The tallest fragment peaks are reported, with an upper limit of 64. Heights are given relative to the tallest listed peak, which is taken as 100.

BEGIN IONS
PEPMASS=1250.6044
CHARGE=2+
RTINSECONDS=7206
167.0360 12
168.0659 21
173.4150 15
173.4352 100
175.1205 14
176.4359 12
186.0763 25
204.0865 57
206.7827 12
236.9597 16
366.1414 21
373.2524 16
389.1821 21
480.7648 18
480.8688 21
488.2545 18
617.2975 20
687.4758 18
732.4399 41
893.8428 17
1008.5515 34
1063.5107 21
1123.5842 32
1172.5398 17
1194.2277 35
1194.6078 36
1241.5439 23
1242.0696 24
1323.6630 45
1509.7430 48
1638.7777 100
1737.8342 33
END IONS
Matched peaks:
y1: 175.12
y3: 373.25
int(PYQ): 389.18
int(PYQV): 488.25
b6-H2O: 617.30
y6: 732.44
y8: 1008.55
y17^2: 1063.51
y9: 1123.58
y10: 1194.61
precursor-NH3^2: 1242.07
y11: 1323.66
y12: 1509.74
y13: 1638.78
y14: 1737.83
Interpretation: TATTPYQVEWEADFEPYVVVR (0.99)
Mods: none; Theoretical neutral mass: 2499.1958 Da; Precursor error: -0.6 ppm; Share of listed intensity explained: 53%; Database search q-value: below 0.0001; Protein match: Xylosyl- and glucuronyltransferase LARGE1 (Large1, Q9Z1M7); Residues: 644-664; Precursor neutral mass: 2499.194 Da

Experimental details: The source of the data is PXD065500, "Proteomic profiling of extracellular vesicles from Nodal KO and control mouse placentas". The sample was taken from Mus musculus. The sample: material: placental extracellular vesicles; time: embryonic day 10.5; extract: size exclusion chromatography EVs, gel band. Protease used: trypsin. Spectrometer: Orbitrap Fusion.